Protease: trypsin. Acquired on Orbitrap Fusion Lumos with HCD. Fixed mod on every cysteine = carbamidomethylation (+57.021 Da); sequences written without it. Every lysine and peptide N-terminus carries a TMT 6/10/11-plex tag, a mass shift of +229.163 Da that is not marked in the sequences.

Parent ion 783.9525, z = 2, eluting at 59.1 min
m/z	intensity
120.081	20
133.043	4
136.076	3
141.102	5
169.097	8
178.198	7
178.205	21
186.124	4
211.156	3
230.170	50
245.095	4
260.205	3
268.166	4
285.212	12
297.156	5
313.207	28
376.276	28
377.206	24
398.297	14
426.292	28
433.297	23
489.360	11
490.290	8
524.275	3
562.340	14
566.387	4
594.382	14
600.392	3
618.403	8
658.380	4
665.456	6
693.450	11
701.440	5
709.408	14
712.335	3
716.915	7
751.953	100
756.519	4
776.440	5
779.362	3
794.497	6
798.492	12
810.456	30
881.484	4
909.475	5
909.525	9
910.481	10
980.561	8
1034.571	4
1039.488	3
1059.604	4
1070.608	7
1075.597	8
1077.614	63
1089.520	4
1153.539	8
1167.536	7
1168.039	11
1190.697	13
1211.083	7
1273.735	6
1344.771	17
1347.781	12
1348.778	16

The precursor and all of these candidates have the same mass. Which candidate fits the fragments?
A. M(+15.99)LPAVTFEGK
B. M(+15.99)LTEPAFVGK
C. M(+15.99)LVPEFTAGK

A fits best. The b and y ions that match come to 12 for A, 6 for B and 7 for C.

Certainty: 0.99
Peak labels:
376.276: y(1)+
433.297: y(2)+
562.340: y(3)+
709.408: y(4)+
810.456: y(5)+
909.525: y(6)+
980.561: y(7)+
1077.614: y(8)+
1190.697: y(9)+
377.206: b(1)+
490.290: b(2)+
658.380: b(4)+
1059.604: y(8)-H2O+
426.292: b(2)-CH4SO+
594.382: b(4)-CH4SO+
693.450: b(5)-CH4SO+
794.497: b(6)-CH4SO+
1070.608: b(8)-CH4SO+
751.953: prec-CH4SO++
268.166: internal PAV
120.081: imm F
230.170: intact tag